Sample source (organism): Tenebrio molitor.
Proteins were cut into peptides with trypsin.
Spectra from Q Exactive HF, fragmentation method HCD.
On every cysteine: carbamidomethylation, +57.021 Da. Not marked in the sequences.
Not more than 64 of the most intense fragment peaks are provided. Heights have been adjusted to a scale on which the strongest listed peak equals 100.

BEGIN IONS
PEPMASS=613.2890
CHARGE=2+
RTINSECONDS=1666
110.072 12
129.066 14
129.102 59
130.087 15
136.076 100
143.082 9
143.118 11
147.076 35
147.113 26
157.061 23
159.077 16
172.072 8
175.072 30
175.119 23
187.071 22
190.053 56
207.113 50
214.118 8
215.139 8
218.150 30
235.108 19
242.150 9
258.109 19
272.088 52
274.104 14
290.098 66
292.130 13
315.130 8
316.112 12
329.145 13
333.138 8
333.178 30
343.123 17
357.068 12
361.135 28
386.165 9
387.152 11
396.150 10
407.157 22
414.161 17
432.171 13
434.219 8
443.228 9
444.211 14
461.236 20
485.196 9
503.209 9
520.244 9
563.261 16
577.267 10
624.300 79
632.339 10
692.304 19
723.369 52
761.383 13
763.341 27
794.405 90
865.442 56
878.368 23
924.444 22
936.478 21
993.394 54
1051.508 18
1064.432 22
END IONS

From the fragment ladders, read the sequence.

The precursor ion (m/z 613.2890, charge 2+) has a neutral mass of 1224.563 Da.

y series, reading in from the C-terminus, initial value water plus a proton (19.018):
y1 147.113: +128.095 = K
y2 218.150: +71.037 = A
y3 333.178: +115.028 = D
y4 461.236: +128.058 = Q
y5 624.300: +163.064 = Y
y6 723.369: +99.069 = V
y7 794.405: +71.036 = A
y8 865.442: +71.037 = A
y9 936.478: +71.036 = A
y10 1051.508: +115.030 = D
Last y ion to MH+: 174.06 = tentatively S + S

With a proton (1.007) as the starting point, the b ladder from the N-terminus reads:
b2 175.072: +174.065 = tentatively S + S
b3 290.098: +115.026 = D
b4 361.135: +71.037 = A
b5 432.171: +71.036 = A
b6 503.209: +71.038 = A

The steps fix <gap 174.065>DAAAVYQDAK, where a mass stands for residues that they leave open.

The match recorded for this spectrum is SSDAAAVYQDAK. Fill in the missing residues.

- SS: calculated 174.064, observed 174.065
The peptide's calculated mass is 1224.562 Da.

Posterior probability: 0.99
Explained peaks:
m/z 147.113: y1
m/z 218.150: y2
m/z 333.178: y3
m/z 461.236: y4
m/z 624.300: y5
m/z 723.369: y6
m/z 794.405: y7
m/z 865.442: y8
m/z 936.478: y9
m/z 1051.508: y10
m/z 175.072: b2
m/z 290.098: b3
m/z 361.135: b4
m/z 432.171: b5
m/z 503.209: b6
m/z 129.102: y1-H2O
m/z 130.087: y1-NH3
m/z 443.228: y4-H2O
m/z 444.211: y4-NH3
m/z 157.061: b2-H2O
m/z 272.088: b3-H2O
m/z 343.123: b4-H2O
m/z 414.161: b5-H2O
m/z 485.196: b6-H2O
m/z 147.076: a2
m/z 333.138: a4
m/z 143.082: int. AA
m/z 159.077: int. DA-CO
m/z 187.071: int. DA
m/z 214.118: int. AAA
m/z 242.150: int. AAV
m/z 258.109: int. DAA
m/z 274.104: int. SDA
m/z 292.130: int. YQ
m/z 315.130: int. QDA
m/z 329.145: int. DAAA
m/z 407.157: int. YQD
m/z 136.076: immonium Y
Probably mixed in: YADDAEEQMR/2 at m/z 614.25, with y1 175.119, b2 235.108, y3 434.219, y4 563.261, y5 692.304, y6 763.341, y7 878.368, y8 993.394, y9 1064.432